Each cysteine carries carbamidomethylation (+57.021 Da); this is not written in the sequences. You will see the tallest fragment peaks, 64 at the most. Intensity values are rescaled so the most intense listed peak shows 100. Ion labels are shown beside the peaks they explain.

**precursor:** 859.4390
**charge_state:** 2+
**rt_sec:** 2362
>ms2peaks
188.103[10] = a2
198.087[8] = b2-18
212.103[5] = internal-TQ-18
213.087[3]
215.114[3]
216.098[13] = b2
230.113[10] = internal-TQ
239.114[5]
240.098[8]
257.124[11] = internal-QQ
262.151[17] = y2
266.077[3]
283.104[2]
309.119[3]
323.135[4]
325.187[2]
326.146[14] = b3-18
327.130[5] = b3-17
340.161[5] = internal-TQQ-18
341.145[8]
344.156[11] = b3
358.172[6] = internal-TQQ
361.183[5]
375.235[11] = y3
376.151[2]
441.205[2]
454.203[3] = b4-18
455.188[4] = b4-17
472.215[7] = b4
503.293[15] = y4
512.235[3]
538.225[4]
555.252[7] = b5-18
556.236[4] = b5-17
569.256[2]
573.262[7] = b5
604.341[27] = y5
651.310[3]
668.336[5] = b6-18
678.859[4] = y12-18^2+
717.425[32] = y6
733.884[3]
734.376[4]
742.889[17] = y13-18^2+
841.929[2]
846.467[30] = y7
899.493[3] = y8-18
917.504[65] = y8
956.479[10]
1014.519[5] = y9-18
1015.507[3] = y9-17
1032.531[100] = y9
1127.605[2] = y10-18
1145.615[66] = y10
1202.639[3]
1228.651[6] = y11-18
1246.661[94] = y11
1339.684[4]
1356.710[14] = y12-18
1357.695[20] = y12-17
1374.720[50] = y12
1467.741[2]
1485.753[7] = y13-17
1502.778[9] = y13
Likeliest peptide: NTQQTLDAELTQISR, 0.99
Theoretical neutral mass: 1716.8642 Da | Precursor error: -0.5 ppm | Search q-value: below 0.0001 | Source protein: V-type proton ATPase subunit a (CTHT_0006730, G0RYH7) | Protein positions: 298-312 | Organism: Chaetomium thermophilum | Order not fixed by the main ion series: N1-T2, S14-R15

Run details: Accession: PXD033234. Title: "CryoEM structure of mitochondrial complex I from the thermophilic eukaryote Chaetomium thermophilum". This sample is of Thermochaetoides thermophila origin. Purified complex I reduced with TCEP, alkylated with IAA, digested on S-Trap, C18 desalted; nanoLC on 50 cm C18 column, 45 min gradient, Orbitrap Fusion Lumos data-dependent HCD. Conditions of this sample: material: purified mitochondrial complex I. Proteolytic enzyme: trypsin. Recorded with HCD fragmentation (instrument: Orbitrap Fusion Lumos).